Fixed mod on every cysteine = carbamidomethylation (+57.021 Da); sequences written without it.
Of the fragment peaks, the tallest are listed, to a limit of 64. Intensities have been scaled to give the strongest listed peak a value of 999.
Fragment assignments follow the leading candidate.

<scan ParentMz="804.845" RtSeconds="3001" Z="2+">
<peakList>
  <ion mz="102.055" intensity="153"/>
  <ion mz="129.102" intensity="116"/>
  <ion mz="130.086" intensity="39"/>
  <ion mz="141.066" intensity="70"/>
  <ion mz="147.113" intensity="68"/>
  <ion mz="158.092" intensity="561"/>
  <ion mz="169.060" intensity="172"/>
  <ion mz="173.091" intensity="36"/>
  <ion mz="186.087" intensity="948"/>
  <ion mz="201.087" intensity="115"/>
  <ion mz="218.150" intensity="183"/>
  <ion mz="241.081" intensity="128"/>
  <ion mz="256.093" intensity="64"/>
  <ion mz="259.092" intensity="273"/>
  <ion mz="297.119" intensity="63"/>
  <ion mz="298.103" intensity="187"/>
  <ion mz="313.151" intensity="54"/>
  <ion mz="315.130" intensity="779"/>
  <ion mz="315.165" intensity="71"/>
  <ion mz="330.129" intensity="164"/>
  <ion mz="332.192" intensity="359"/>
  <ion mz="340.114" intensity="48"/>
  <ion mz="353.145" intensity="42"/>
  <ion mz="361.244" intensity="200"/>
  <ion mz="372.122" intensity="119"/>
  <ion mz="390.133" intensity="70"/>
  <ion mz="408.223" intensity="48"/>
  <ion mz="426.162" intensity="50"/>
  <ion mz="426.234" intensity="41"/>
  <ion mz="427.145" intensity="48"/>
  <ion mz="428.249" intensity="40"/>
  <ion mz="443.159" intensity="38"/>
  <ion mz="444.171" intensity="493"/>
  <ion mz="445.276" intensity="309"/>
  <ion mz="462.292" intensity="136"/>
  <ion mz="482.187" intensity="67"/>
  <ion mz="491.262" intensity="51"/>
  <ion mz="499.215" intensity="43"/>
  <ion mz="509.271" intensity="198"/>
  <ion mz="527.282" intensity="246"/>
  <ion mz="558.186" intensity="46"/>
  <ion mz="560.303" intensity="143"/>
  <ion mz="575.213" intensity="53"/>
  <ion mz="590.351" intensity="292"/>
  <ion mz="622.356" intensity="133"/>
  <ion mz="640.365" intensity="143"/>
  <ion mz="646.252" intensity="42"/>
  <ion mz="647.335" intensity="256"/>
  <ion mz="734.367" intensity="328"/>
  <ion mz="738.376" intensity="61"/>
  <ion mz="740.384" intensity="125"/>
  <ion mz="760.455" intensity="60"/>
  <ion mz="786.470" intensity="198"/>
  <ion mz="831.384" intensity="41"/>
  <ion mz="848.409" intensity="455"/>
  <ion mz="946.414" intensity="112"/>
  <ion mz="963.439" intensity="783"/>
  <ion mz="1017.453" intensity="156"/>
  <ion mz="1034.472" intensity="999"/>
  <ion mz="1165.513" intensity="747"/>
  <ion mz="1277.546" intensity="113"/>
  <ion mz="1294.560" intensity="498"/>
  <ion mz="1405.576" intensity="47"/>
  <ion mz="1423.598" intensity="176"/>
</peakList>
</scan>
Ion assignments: [(147.113, "y_1 +K"), (218.150, "y_2 +A"), (332.192, "y_3 +N"), (445.276, "y_4 +L"), (560.303, "y_5 +D"), (647.335, "y_6 +S"), (734.367, "y_7 +S"), (848.409, "y_8 +N"), (963.439, "y_9 +D"), (1034.472, "y_10 +A"), (1165.513, "y_11 +M"), (1294.560, "y_12 +E"), (1423.598, "y_13 +E"), (186.087, "b_2 +NA"), (315.130, "b_3 +E"), (444.171, "b_4 +E"), (575.213, "b_5 +M"), (646.252, "b_6 +A"), (129.102, "y_1-H2O"), (130.086, "y_1-NH3"), (315.165, "y_3-NH3"), (428.249, "y_4-NH3"), (831.384, "y_8-NH3"), (946.414, "y_9-NH3"), (1017.453, "y_10-NH3"), (1405.576, "y_13-H2O"), (169.060, "b_2-NH3"), (297.119, "b_3-H2O"), (298.103, "b_3-NH3"), (426.162, "b_4-H2O"), (427.145, "b_4-NH3"), (558.186, "b_5-NH3"), (158.092, "a_2"), (173.091, "int. AE-CO"), (201.087, "int. AE"), (241.081, "int. EE-H2O"), (259.092, "int. EE"), (330.129, "int. AEE"), (372.122, "int. EEM-H2O"), (390.133, "int. EEM"), (102.055, "immonium E")]
Call: NAEEMADNSSDLNAK
How sure: very strong
Molecular formula: C62H101N19O29S
Share of listed intensity explained: 81%
Bonds covered: 13 of 14
Residues whose order the peaks leave open: N1-A2

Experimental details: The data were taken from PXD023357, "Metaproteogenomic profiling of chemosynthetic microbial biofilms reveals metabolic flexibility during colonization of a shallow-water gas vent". Recorded for this sample: organism: microbial mat metagenome (Epsilon- and Gammaproteobacteria); material: filamentous microbial biofilm; setting: shallow-water marine gas vent, about 3 m depth; extract: total protein, Laemmli buffer and urea, in-gel trypsin digest; method: label-free nanoLC-MS/MS, C18, Q Exactive HF, data-dependent acquisition. The proteins had been digested by trypsin.